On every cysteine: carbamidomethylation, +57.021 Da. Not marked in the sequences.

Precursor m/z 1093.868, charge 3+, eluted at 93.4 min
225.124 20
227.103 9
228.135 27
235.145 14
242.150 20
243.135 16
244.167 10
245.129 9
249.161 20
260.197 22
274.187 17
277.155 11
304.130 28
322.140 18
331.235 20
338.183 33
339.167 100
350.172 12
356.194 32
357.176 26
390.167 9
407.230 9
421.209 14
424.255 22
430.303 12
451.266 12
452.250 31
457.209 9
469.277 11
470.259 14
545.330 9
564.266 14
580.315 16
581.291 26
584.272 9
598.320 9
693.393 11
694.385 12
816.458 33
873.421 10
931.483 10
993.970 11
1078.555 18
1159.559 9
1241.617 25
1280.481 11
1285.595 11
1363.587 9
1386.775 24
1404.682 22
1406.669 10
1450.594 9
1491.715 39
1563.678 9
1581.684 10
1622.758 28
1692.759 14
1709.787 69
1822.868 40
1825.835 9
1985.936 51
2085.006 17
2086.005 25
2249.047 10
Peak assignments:
260.20 → y2
331.24 → y3
430.30 → y4
545.33 → y5
816.46 → y7
931.48 → y8
1078.56 → y9
1241.62 → y10
1404.68 → y11
1491.72 → y12
1622.76 → y13
1709.79 → y14
1822.87 → y15
1985.94 → y16
2085.01 → y17
242.15 → b2
356.19 → b3
469.28 → b4
598.32 → b5
1692.76 → y14-NH3
225.12 → b2-NH3
338.18 → b3-H2O
339.17 → b3-NH3
451.27 → b4-H2O
452.25 → b4-NH3
580.32 → b5-H2O
581.29 → b5-NH3
693.39 → b6-H2O
694.39 → b6-NH3
228.14 → int. IN
243.14 → int. LE
249.16 → int. LY-CO
277.16 → int. LY
304.13 → int. YAS-H2O
322.14 → int. YAS
350.17 → int. SYV
357.18 → int. NLE
421.21 → int. ASYV
470.26 → int. INLE
2086.01 → y17 isotope
Best candidate: QINLELYASYVYLSMSYYFDRDDVALK
Conf.: very strong, 99%
Not ruled out: none found
Elemental formula: C152H223N33O46S
Explained intensity: 78%
Bonds covered: 19 of 26
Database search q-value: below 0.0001
From protein: Ferritin heavy chain (FTH1, P02794)
Residues: 24-50
Protein's organism: Homo sapiens
Neutral mass: 3278.582 Da
Order taken from the database: Q1-I2, L6-Y10, R21-D22, L26-K27

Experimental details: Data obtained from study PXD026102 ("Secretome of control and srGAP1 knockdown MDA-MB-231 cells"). The sample is from Homo sapiens. Recorded for this sample: strain: MDA-MB-231; material: conditioned medium (secretome); health: breast cancer; time: 48 h conditioning. Enzyme used for proteolysis: trypsin. Spectrometer: Q Exactive HF.